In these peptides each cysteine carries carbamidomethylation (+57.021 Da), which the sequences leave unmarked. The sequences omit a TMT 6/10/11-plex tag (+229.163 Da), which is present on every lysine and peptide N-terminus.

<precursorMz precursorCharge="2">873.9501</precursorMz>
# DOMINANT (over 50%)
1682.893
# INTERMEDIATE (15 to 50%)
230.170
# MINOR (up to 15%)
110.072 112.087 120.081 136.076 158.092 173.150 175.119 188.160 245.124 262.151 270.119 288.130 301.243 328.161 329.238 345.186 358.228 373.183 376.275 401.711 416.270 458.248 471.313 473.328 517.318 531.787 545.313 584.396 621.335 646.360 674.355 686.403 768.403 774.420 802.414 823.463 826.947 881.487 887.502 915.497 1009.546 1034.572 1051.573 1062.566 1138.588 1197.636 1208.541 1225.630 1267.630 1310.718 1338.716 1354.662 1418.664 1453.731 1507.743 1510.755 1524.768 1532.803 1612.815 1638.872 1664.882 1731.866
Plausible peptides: {"VSEEQLFYLM[+15.9949]SR": 0.99}
PTMs: oxidation on M10 | Elemental formula: C75[13C]4H124N17[15N]O24S | Calculated mass: 1745.8861 Da | Explained intensity: 51% | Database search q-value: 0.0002 | From protein: Iron-sulfur cluster assembly SufBD family protein SAV0846 (SAV0846, Q99VF9) | Position in protein: 410-421
Annotated peaks: imm. R-NH3 at 112.087 | imm. F at 120.081 | imm. Y at 136.076 | y1-NH3 at 158.092 | y1 at 175.119 | intact tag at 230.170 | y2-NH3 at 245.124 | y2 at 262.151 | a1 at 301.243 | b1 at 329.238 | y3-CH4SO at 345.186 | b2 at 416.270 | a3 at 517.318 | b3 at 545.313 | y5-CH4SO at 621.335 | a4 at 646.360 | b4 at 674.355 | y6-CH4SO at 768.403 | a5 at 774.420 | b5 at 802.414 | y7-CH4SO at 881.487 | a6 at 887.502 | b6 at 915.497 | y8-CH4SO at 1009.546 | a7 at 1034.572 | b7 at 1062.566 | y9-CH4SO at 1138.588 | a8 at 1197.636 | b8 at 1225.630 | y10-CH4SO at 1267.630 | a9 at 1310.718 | b9 at 1338.716 | y11-CH4SO at 1354.662 | y11 at 1418.664

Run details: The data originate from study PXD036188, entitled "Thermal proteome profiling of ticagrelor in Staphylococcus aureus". Organism: Staphylococcus aureus. Sample conditions: tmt mix: ticagrelor doses and temperatures (2D thermal proteome profiling). Proteolysis was carried out with trypsin. Instrument: Q Exactive.